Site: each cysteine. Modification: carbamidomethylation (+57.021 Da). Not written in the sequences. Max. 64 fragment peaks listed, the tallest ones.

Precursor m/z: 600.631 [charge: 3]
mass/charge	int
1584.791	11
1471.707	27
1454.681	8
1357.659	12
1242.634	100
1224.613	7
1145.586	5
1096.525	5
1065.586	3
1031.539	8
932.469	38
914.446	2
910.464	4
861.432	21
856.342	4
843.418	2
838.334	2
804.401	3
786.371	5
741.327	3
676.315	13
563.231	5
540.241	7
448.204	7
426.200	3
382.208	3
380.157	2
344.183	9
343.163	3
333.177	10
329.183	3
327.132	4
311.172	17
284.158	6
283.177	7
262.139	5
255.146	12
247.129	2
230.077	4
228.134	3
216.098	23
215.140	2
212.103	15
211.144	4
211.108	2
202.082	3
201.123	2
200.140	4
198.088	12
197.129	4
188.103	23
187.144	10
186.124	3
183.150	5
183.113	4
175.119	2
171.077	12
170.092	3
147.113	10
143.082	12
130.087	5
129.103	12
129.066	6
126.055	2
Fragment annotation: y1 = 147.113; y2 = 262.139; y3 = 333.177; y4 = 448.204; y5 = 563.231; y6 = 676.315; y8 = 861.432; y9 = 932.469; y10 = 1031.539; y11 = 1145.586; y12 = 1242.634; y13 = 1357.659; y14 = 1471.707; y15 = 1584.791; y16++ = 843.418; b2 = 216.098; b3 = 329.183; y1-H2O = 129.103; y1-NH3 = 130.087; y12-H2O = 1224.613; y14-NH3 = 1454.681; b2-H2O = 198.088; b3-H2O = 311.172; b4-NH3 = 426.200; b5-H2O = 540.241; a2 = 188.103; int(AG) = 129.066; int(GK) = 186.124; int(TI-CO) = 187.144; int(TI-H2O) = 197.129; int(IN-CO) = 200.140; int(ND-CO) = 202.082; int(PN) = 212.103; int(TI) = 215.140; int(IN) = 228.134; int(ND) = 230.077; int(NDP) = 327.132; int(IND) = 343.163; int(PNVA) = 382.208
Top hit: NTINDPNVAGKLDDADK (confident, 99%)
Formula: C74H122N22O30; Matched intensity: 80%; Bond coverage: 15 of 16; Measured neutral mass: 1798.871 Da

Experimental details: Organism: Trypanosoma brucei. Conditions of this sample: material: cells; time: bloodstream form. The digesting enzyme was trypsin. The measurements were made on Q Exactive. The software merged each recognised isotope cluster into one peak at charge 1.